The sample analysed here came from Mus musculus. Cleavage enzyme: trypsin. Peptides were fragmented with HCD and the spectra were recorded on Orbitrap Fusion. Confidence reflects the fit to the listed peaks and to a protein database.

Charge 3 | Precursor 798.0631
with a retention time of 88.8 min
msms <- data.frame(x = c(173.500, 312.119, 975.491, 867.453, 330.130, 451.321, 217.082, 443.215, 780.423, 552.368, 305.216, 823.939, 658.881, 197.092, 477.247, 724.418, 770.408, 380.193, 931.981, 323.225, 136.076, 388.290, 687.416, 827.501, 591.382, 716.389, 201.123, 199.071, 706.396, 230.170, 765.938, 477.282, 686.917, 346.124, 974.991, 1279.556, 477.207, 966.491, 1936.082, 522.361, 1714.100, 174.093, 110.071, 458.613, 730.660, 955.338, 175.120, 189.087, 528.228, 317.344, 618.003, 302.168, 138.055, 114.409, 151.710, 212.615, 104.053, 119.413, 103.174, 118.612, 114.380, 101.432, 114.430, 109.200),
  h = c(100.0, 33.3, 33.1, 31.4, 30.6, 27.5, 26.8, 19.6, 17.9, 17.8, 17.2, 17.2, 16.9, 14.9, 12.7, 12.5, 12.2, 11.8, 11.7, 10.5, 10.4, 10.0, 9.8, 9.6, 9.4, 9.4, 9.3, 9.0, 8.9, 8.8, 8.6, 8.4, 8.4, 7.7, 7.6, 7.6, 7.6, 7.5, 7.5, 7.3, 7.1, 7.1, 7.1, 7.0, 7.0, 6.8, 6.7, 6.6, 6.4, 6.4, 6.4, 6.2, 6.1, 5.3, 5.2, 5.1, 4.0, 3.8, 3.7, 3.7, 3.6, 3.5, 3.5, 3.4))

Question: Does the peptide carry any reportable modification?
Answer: Yes. Mods: acetylation on the N-terminus, carbamidomethylation on C12, a TMTpro tag on K13 and a TMTpro tag on K17.

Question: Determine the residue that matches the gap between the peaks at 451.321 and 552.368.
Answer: The difference is 101.047, which corresponds to threonine (T), residue mass 101.048.

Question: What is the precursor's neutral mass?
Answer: The m/z less the proton mass (1.00728), all multiplied by 3, is 2391.167 Da.

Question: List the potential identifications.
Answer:
#1 [Acetyl]-ATDISESSGADC[Carbamidomethyl]K[TMTpro]GDTK[TMTpro] | very high, 99%

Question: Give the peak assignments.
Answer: [(312.12, "b3-H2O"), (975.49, "y13^2+"), (867.45, "y11^2+"), (330.13, "b3"), (451.32, "y1"), (443.22, "b4"), (780.42, "y9^2+"), (552.37, "y2"), (305.22, "intact tag"), (823.94, "y10^2+"), (658.88, "y6^2+"), (197.09, "b2-H2O"), (724.42, "y4"), (931.98, "y12^2+"), (716.39, "y7^2+"), (966.49, "y13-H2O^2+")]

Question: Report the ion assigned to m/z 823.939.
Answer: That's y10^2+ at m/z 823.939, in other words the last 10 residues (SGADCKGDTK), charge 2+.

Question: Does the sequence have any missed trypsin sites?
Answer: Missed cleavage count: 1; located after K13.

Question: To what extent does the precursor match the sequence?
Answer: From the calculated m/z, 798.0646, an error of -1.9 ppm follows.